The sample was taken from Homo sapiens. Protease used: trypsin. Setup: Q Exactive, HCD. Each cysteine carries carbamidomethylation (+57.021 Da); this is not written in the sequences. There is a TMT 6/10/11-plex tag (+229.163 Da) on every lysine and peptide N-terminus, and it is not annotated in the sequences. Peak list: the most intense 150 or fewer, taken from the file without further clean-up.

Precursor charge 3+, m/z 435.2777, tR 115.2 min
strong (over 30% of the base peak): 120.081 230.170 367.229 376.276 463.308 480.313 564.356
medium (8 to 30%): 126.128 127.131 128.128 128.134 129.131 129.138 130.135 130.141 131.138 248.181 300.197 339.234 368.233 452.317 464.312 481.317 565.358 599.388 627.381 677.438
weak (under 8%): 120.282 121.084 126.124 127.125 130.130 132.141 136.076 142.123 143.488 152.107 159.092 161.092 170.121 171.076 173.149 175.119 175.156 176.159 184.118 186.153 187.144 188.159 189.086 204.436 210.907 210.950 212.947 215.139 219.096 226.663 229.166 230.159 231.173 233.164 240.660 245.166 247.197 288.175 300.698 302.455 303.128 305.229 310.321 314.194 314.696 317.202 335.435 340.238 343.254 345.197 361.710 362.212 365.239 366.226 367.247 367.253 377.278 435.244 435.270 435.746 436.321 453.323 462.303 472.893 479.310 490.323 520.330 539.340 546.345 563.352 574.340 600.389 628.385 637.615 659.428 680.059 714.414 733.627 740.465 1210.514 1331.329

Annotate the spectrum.
ion	m/z
immonium F	120.081
immonium F M+1	121.084
tag reporter	126.124
tag reporter	126.128
tag reporter	127.125
tag reporter	127.131
tag reporter	128.128
tag reporter	128.134
tag reporter	129.131
tag reporter	129.138
tag reporter	130.130
tag reporter	130.135
tag reporter	130.141
tag reporter	131.138
tag reporter M+1	132.141
internal TS-CO	161.092
internal TS-H2O	171.076
b1^2	184.118
internal LT-CO	187.144
internal TS	189.086
internal LT	215.139
cleaved tag	230.170
cleaved tag M+1	231.173
b2^2	240.660
b3^2	314.194
b3^2 M+1	314.696
a1	339.234
a1 M+1	340.238
b1	367.229
b1 M+1	368.233
y1	376.276
y1 M+1	377.278
a2	452.317
a2 M+1	453.323
b2-H2O	462.303
y2	463.308
y2 M+1	464.312
b2	480.313
b2 M+1	481.317
y3-H2O	546.345
y3	564.356
y3 M+1	565.358
a3	599.388
a3 M+1	600.389
b3	627.381
b3 M+1	628.385
y4-H2O	659.428
y4	677.438
b4	740.465

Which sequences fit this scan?
HLFLTSK
Match probability: 99%

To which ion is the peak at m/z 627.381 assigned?
It is b3 at m/z 627.381: the first 3 residues (HLF), charge 1+.

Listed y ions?
y1, y2, y3 and y4.